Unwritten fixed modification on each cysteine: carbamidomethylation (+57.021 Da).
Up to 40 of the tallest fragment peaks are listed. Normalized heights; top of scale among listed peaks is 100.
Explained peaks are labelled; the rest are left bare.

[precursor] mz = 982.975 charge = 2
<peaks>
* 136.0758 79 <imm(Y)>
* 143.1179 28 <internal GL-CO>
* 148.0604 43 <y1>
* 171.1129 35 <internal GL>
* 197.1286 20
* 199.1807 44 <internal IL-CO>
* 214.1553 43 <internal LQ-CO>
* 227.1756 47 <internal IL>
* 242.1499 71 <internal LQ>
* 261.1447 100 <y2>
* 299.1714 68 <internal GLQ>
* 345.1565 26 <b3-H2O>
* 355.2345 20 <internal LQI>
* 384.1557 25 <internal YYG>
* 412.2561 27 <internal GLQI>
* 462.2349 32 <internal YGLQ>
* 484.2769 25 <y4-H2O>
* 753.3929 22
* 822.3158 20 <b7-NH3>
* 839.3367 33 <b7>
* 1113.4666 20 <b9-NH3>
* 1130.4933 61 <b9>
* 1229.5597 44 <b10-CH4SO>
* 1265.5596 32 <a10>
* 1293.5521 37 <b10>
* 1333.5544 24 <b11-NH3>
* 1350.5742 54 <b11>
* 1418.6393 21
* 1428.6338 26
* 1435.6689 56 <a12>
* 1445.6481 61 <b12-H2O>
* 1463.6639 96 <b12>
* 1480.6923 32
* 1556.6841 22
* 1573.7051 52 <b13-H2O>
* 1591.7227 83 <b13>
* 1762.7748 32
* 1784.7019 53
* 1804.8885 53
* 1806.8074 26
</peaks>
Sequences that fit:
#1 FSQNM(+15.99)NTKYYGLQILE | 99%
Molecular formula: C88H133N21O28S
Monoisotopic mass: 1963.9350 Da
Backbone bonds with an ion: 8 of 15
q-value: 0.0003
Source protein: Exportin-1 (XPO1, O14980)
Location: 69-84
Stretches of unproven order: F1-T7, K8-Y9

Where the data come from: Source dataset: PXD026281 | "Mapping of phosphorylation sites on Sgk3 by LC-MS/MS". Sample origin: Homo sapiens. The digest was prepared with Glu-C. Source instrument: Q Exactive. Fragments with a clear isotope pattern were recalculated as singly charged ions.